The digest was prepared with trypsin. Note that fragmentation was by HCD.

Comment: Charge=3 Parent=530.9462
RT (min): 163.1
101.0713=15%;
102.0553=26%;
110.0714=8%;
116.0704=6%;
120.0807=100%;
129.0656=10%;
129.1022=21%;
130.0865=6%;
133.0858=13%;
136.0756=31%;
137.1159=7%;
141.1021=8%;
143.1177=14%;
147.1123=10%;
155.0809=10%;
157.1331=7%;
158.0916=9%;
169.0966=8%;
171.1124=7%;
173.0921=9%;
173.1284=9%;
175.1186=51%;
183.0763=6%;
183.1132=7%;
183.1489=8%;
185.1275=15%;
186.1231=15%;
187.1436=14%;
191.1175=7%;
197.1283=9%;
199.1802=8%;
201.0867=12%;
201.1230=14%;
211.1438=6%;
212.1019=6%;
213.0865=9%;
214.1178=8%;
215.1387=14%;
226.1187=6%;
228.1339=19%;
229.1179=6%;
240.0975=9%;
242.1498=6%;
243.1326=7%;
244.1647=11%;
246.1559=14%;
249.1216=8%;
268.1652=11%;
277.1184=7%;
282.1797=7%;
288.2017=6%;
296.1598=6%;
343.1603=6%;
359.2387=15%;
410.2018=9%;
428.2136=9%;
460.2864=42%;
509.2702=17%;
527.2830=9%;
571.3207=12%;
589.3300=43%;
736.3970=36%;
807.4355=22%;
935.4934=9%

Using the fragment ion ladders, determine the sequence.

With m/z 530.9462 and charge 3+, the precursor has a neutral mass of 1589.817 Da.

In the y series, reading runs from the C-terminus and begins at water plus a proton (19.018):
y1 175.1186: +156.1008 = R
y2 246.1559: +71.0373 = A
y3 359.2387: +113.0828 = L/I
y4 460.2864: +101.0477 = T
y5 589.3300: +129.0436 = a mass that would fit E
y6 736.3970: +147.0670 = F
y7 807.4355: +71.0385 = A
y8 935.4934: +128.0579 = Q
Difference between MH+ and the last y ion: 655.33 = a stretch that the mass alone does not identify

The b-ion series, read from the N-terminus, with a start of 1.007 (one proton):
b2 201.0867: +200.0794 = possibly A + E
b4 428.2136: +227.1269 = possibly A + R, or L/I + N, or Q + V
b5 527.2830: +99.0694 = V

Across the two ladders, b 527.2830 to the complement of y 935.4934: 129.05 = E

Together the steps give (200.0794 Da)(227.1269 Da)VEQAF(129.0436 Da)TLAR, with each open stretch written as its mass. L is written for L/I.

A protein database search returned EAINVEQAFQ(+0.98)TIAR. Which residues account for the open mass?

Gap 200.0794 -> EA (200.080)
Gap 227.1269 -> IN (227.127)
Gap 129.0436 -> Q(+0.98) (129.043)
Total: 1589.805 Da calculated, 1589.817 Da from the precursor.

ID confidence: confident, 99%
Fragment assignments: 120.0807 -> Imm-F, 175.1186 -> y1, 589.3300 -> y5, 460.2864 -> y4, 736.3970 -> y6, 102.0553 -> a1, 807.4355 -> y7, 228.1339 -> internal-IN, 509.2702 -> b5-H2O, 101.0713 -> Imm-Q, 185.1275 -> internal-AI, 359.2387 -> y3, 186.1231 -> internal-NV-CO, 246.1559 -> y2, 201.1230 -> internal-VE-CO, 215.1387 -> internal-TI, 187.1436 -> internal-TI-CO, 201.0867 -> b2, 571.3207 -> y5-H2O, 410.2018 -> b4-H2O, 197.1283 -> internal-TI-H2O, 428.2136 -> b4, 173.0921 -> a2, 158.0916 -> y1-NH3, 527.2830 -> b5, 935.4934 -> y8, 214.1178 -> internal-NV, 249.1216 -> internal-FQ(+0.98)-CO, 277.1184 -> internal-FQ(+0.98), 157.1331 -> internal-AI-CO, 183.0763 -> b2-H2O, 229.1179 -> internal-VE, 296.1598 -> b3-H2O, 343.1603 -> internal-NVE